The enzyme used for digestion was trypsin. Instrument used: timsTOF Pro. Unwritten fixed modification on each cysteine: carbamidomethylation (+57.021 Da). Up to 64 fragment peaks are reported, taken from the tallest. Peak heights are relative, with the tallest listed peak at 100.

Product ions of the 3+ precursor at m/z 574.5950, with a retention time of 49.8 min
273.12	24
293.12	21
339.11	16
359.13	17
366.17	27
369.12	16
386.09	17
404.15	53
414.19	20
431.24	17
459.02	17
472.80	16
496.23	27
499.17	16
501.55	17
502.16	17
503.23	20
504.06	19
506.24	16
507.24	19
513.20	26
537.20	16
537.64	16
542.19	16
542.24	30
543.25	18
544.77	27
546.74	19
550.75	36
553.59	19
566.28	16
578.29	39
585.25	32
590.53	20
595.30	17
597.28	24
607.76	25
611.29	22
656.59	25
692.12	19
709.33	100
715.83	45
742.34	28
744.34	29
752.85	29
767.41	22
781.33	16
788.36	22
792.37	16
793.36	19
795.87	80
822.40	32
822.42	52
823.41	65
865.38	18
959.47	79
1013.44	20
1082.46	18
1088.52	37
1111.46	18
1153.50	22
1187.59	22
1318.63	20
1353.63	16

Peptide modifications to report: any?
No, there is none to report.

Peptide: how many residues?
Peptide length = 15 residues.

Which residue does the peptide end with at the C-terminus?
Lysine, symbol K.

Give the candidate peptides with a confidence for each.
MSGQMVEHLMNSVMK, confident

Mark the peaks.
273.12	int SGQ
496.23	int HLMN
507.24	b9^2+
544.77	y9^2+
578.29	y5
709.33	y6
788.36	b14^2+
795.87	y14^2+
822.42	y7
959.47	y8
1013.44	b9
1088.52	y9
1187.59	y10
1318.63	y11